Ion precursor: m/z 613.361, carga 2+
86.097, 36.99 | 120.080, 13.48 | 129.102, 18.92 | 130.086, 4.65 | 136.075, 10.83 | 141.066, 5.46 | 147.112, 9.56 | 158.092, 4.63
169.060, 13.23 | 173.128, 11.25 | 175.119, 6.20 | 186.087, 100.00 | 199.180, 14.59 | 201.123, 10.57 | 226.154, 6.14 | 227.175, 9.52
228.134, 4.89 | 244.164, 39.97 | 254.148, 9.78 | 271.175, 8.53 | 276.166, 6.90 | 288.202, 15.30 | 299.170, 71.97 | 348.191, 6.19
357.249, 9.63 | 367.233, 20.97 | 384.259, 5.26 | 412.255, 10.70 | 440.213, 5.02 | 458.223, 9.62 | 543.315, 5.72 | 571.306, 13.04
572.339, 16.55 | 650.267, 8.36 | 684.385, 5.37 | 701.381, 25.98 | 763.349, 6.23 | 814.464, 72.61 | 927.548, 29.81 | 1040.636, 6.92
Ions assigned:
y1: 147.112
y2: 244.164
y3: 357.249
y5: 572.339
y6: 701.381
y7: 814.464
y8: 927.548
y9: 1040.636
b2: 186.087
b3: 299.170
b4: 412.255
y1-H2O: 129.102
y1-NH3: 130.086
y2-H2O: 226.154
b2-NH3: 169.060
a2: 158.092
a3: 271.175
a4: 384.259
int. LI-CO: 199.180
int. LI: 227.175
int. NL: 228.134
int. LESQ: 458.223
imm. L/I: 86.097
Best hit: ANLILESQLPK
Reliability: very strong
Modified residues: none
Theoretical neutral mass: 1224.7078 Da
Matched intensity: 77%
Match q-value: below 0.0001
Residues whose order the peaks leave open: A1-N2, S7-Q8

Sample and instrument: The sample was taken from Nasonia vitripennis. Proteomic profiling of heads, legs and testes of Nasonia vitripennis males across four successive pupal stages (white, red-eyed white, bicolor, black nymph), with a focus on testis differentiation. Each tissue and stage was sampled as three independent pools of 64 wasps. The proteins had been digested by trypsin. These spectra were measured on Q Exactive HF.